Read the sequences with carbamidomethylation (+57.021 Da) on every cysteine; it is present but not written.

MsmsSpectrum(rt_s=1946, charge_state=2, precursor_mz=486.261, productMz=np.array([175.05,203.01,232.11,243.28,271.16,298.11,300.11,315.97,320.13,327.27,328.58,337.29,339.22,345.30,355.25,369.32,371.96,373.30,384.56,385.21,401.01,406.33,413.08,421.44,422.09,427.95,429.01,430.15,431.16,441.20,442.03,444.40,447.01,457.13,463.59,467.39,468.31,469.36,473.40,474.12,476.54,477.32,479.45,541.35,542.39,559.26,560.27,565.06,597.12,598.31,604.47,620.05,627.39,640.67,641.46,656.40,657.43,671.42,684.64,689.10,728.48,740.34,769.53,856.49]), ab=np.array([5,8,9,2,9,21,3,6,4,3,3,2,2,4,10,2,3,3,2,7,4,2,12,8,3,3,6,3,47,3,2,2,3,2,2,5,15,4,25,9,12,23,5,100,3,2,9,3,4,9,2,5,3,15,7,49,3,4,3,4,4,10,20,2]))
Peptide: DSLDPVIGR - almost certain, 99%
Molecular formula: C41H70N12O15
Intensity explained: 57%
Backbone bonds with an ion: 6 of 8
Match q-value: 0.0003
From protein: Negative regulator of genetic competence ClpC/MecB (clpC, P37571)
Protein positions: 177-185
Observed mass: 970.507 Da
Annotated peaks: 203.01 -> b2; 232.11 -> y2; 271.16 -> y5++; 298.11 -> b3-H2O; 327.27 -> y3-H2O; 345.30 -> y3; 413.08 -> b4-H2O; 431.16 -> b4; 477.32 -> parent-H2O++; 541.35 -> y5; 542.39 -> y5 13C; 627.39 -> b6; 656.40 -> y6; 657.43 -> y6 13C; 740.34 -> b7; 769.53 -> y7; 856.49 -> y8

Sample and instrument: Sample source (organism): Bacillus subtilis subsp. subtilis str. 168. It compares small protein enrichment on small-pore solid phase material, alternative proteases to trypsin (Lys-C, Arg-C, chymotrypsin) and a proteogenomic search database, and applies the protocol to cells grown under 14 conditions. Experimental condition: strain: 168 trp+; material: cells (intracellular proteins); extract: Arg-C digest; method: LTQ Orbitrap Elite, CID. The peptides come from proteins digested with trypsin. Precursor fragmentation: CID. The fragment scans are low resolution (about ±0.5 m/z).